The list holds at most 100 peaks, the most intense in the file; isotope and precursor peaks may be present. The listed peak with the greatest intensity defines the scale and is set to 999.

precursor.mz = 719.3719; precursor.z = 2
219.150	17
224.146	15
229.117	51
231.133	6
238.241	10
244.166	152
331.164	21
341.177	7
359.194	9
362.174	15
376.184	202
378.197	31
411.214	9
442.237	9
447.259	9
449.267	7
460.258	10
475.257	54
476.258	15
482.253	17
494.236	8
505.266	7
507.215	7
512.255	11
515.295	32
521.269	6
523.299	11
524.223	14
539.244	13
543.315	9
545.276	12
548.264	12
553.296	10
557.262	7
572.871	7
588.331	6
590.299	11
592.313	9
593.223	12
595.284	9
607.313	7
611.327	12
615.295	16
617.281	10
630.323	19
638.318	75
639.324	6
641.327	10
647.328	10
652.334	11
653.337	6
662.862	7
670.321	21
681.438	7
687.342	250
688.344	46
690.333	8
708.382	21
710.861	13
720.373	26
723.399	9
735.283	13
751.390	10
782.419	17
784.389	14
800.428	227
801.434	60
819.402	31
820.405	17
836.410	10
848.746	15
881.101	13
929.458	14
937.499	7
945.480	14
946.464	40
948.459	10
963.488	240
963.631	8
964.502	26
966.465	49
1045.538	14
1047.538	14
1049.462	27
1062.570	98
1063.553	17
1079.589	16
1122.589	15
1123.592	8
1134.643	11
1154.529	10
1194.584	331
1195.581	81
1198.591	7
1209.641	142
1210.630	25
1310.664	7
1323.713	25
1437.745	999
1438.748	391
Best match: DLFVYLGDRDPK - almost certain
Modified residues: none
Chemical formula: C66H100N16O20
Intensity explained: 80%
Bond coverage: 9 of 11
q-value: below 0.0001
Precursor neutral mass: 1436.729 Da
Order not shown by the fragments: D1-L2, P11-K12
Marked peaks: y2+ (244.17), y3+ (359.19), y4+ (515.30), y5+ (630.32), y6+ (687.34), y7+ (800.43), y8+ (963.49), y8++ (482.25), y9+ (1062.57), y10+ (1209.64), b2+ (229.12), b3+ (376.18), b4+ (475.26), b5+ (638.32), b6+ (751.39), b10+ (1194.58), y3-H2O+ (341.18), y6-NH3+ (670.32), y7-H2O+ (782.42), y8-H2O+ (945.48), y8-NH3+ (946.46), y9-NH3+ (1045.54), a4+ (447.26), prec-NH3++ (710.86), prec+ (1437.75), b4+ isotope (476.26), b5+ isotope (639.32), y6+ isotope (688.34), y7+ isotope (801.43), b10+ isotope (1195.58), prec+ isotope (1438.75)

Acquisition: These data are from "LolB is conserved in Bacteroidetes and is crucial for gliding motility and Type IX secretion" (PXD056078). Species: Flavobacterium johnsoniae. Enzymatic digestion was performed using trypsin. Instrument of acquisition: timsTOF Pro.